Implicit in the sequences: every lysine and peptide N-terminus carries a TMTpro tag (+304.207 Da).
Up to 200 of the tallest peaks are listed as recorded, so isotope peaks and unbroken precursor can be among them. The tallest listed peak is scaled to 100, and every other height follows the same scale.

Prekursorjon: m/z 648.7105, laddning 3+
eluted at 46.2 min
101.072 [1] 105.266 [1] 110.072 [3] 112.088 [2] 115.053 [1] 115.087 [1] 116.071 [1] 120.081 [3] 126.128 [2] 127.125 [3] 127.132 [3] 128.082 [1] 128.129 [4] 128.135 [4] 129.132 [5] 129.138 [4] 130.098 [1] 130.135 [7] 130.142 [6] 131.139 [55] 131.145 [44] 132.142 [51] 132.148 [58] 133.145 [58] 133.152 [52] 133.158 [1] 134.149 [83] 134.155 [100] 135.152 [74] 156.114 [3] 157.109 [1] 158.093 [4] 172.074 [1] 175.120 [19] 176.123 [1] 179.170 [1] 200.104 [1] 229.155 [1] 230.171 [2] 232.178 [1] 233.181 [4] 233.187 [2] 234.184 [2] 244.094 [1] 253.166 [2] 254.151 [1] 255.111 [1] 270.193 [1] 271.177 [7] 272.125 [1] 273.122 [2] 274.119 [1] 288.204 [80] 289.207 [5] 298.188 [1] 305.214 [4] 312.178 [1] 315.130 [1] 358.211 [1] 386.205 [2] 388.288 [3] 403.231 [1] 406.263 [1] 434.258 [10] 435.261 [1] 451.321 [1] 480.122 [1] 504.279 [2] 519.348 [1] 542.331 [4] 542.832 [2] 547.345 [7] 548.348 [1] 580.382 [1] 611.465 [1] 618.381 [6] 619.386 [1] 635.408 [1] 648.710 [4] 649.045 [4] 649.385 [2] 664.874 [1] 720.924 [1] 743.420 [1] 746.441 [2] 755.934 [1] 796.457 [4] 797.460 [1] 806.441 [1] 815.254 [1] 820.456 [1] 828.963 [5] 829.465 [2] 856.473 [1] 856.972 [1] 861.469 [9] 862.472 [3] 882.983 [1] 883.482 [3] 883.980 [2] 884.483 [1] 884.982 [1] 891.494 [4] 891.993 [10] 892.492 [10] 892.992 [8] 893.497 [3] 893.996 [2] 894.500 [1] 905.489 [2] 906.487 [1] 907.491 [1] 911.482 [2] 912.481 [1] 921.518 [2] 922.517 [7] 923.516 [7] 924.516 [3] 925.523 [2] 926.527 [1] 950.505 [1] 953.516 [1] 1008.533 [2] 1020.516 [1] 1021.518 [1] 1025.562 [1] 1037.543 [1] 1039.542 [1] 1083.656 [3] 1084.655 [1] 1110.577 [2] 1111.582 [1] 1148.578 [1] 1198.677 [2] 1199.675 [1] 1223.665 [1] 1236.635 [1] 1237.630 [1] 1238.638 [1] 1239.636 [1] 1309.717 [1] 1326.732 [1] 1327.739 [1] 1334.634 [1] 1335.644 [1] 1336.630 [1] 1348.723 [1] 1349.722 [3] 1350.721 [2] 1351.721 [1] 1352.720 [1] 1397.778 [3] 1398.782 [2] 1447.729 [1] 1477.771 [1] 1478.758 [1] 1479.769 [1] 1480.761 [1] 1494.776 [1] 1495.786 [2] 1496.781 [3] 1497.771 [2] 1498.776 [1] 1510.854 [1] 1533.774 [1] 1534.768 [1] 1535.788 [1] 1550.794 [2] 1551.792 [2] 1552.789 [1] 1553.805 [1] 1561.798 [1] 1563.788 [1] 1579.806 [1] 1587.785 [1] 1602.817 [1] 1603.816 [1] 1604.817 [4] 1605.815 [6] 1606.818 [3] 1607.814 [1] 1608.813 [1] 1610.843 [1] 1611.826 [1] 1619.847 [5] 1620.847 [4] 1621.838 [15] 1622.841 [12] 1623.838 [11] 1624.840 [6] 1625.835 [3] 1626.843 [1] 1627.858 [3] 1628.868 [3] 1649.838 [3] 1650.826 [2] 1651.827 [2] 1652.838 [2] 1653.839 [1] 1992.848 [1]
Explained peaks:
175.12: y1 +R
288.20: y2 +L
403.23: y3 +D
504.28: y4 +T
1083.66: y6 +FK
542.33: y6²⁺
1198.68: y7 +D
1326.73: y8 +Q
1397.78: y9 +A
1510.85: y10 +I
755.93: y10²⁺
434.26: b1 +E
547.35: b2 +I
618.38: b3 +A
746.44: b4 +Q
861.47: b5 +D
1008.53: b6 +F
720.92: b7²⁺ +K
828.96: b9²⁺ +TD
157.11: y1-H2O
158.09: y1-NH3
270.19: y2-H2O
271.18: y2-NH3
386.21: y3-NH3
1309.72: y8-NH3
820.46: b9-NH3²⁺
406.26: a1
519.35: a2
648.71: prec³⁺
200.10: internal AQ
244.09: internal QD
315.13: internal AQD
580.38: internal FK
649.39: internal KTD
796.46: internal DFKT
101.07: imm. Q
112.09: imm. R-NH3
120.08: imm. F
305.21: intact tag
126.13: tag reporter
127.13: tag reporter
127.13: tag reporter
128.13: tag reporter
128.14: tag reporter
129.13: tag reporter
129.14: tag reporter
130.14: tag reporter
130.14: tag reporter
131.14: tag reporter
131.15: tag reporter
132.14: tag reporter
132.15: tag reporter
133.15: tag reporter
133.15: tag reporter
133.16: tag reporter
134.15: tag reporter
134.16: tag reporter
135.15: tag reporter
176.12: y1 isotope
289.21: y2 isotope
435.26: b1 isotope
542.83: y6²⁺ isotope
548.35: b2 isotope
619.39: b3 isotope
649.05: prec³⁺ isotope
797.46: internal DFKT isotope
829.47: b9²⁺ isotope
862.47: b5 isotope
1084.66: y6 isotope
1199.68: y7 isotope
1327.74: y8 isotope
1398.78: y9 isotope
Sequence: EIAQDFKTDLR (confidence 0.99)
Mods: only the fixed ones
Monoisotopic mass: 1943.0973 Da
Mass error: +6.3 ppm
Bond coverage: 10 of 10
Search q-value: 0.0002
Precursor neutral mass: 1943.110 Da
Residues whose order the peaks leave open: none

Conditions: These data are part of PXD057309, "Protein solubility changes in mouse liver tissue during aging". Organism of origin: Mus musculus. The protease here was trypsin. Tandem mass spectra were obtained on Orbitrap Exploris 480 by means of HCD fragmentation.